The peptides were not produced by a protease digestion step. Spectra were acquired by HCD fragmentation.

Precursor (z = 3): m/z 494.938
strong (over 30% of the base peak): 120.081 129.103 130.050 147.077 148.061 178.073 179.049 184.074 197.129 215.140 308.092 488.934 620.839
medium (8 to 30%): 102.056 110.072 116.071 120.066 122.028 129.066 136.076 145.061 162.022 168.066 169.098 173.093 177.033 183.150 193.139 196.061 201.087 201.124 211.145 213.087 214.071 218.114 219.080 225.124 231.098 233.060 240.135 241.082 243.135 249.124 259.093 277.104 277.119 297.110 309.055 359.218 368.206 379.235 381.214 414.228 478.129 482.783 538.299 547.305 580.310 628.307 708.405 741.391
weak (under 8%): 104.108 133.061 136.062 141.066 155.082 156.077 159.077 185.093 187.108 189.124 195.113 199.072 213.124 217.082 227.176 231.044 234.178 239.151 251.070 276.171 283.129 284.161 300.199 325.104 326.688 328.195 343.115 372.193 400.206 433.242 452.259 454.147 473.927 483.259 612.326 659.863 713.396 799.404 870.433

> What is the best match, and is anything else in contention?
{"ELFEKQKFKSAQ": "99%"}

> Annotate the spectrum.
y1	147.077
y2	218.114
y4	433.242
y5	580.310
y6	708.405
y8^2	482.783
y9^2	547.305
y10^2	620.839
y10^3	414.228
b2	243.135
y1-H2O	129.066
y1-NH3	130.050
y2-NH3	201.087
y9-H2O^2	538.299
y10-NH3^2	612.326
b2-H2O	225.124
b3-H2O	372.193
b11-H2O^2	659.863
a1	102.056
a2	215.140
parent-H2O^3	488.934
F immonium	120.081